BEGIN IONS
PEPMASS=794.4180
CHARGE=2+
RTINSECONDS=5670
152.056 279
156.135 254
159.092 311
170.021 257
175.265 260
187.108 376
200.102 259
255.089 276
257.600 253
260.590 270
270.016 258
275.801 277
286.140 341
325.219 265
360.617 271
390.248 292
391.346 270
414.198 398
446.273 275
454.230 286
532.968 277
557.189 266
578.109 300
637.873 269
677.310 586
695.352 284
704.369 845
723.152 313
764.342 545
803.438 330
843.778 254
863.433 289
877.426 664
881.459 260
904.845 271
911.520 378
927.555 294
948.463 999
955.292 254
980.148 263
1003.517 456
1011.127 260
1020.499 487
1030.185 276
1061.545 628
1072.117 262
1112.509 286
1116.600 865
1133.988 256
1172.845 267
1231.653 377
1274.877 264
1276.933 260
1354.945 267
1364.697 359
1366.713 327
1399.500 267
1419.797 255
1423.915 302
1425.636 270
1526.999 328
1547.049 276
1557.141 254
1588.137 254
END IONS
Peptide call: DVAAGLLALSSEEGQK [almost certain, 99%]
Cleavages seen: 8 of 15 | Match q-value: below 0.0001 | Source protein: tRNA (guanine-N(7)-)-methyltransferase (CHLRE_07g314550v5, A0A2K3DIL4) | Species: Chlamydomonas reinhardtii
Peak identities:
m/z 677.310: y(6)
m/z 764.342: y(7)
m/z 877.426: y(8)
m/z 948.463: y(9)
m/z 1061.545: y(10)
m/z 1231.653: y(12)
m/z 286.140: b(3)
m/z 414.198: b(5)
m/z 911.520: b(10)
m/z 187.108: a(2)
m/z 200.102: internal AAG

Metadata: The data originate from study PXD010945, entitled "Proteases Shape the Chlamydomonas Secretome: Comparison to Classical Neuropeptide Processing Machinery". The sample was sourced from Chlamydomonas reinhardtii. Sample details: material: soluble secretome of mating gametes; extract: SDS-PAGE gel slice, tryptic digest. The sample was digested using trypsin. Measured on Orbitrap Fusion.